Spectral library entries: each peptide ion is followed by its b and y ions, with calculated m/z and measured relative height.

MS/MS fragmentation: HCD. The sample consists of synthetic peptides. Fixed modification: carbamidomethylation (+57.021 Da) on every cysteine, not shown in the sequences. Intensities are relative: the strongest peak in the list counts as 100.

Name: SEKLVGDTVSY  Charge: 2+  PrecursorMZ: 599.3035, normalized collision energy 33
182.0812 85 y1
217.0819 7 b2
269.1132 100 y2
345.1768 10 b3
365.1925 1 b7^2+
368.1816 2 y3
415.7163 8 b8^2+
458.2609 24 b4
508.7666 4 b10^2+
557.3293 25 b5
614.3508 13 b6
729.3777 11 b7
830.4254 23 b8
929.4938 9 b9
981.5251 2 y9
1016.5259 4 b10

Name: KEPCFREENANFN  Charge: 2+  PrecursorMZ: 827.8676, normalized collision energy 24
133.0608 3 y1
258.1448 14 b2
280.1292 14 y2
394.1721 7 y3
465.2092 2 y4
515.2283 3 b4
579.2521 4 y5
631.2852 7 b10^2+
688.3066 37 b11^2+
699.2988 100 y11^2+
761.8408 88 b12^2+
763.8201 9 y12^2+
818.3978 5 b6
1076.4829 5 b8
1140.5068 3 y9
1190.5259 2 b9
1261.5630 4 b10
1375.6060 3 b11
1397.5903 34 y11
1526.6328 2 y12

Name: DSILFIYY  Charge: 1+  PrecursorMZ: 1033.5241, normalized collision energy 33
203.0663 5 b2
316.1503 92 b3
345.1445 23 y2
429.2344 100 b4
576.3028 41 b5
689.3868 4 b6

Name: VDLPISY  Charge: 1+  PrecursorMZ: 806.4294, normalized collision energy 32
182.0812 6 y1
215.1026 17 b2
269.1132 40 y2
328.1867 25 b3
382.1973 9 y3
425.2395 57 b4
479.2500 100 y4
538.3235 8 b5
592.3341 12 y5
625.3555 3 b6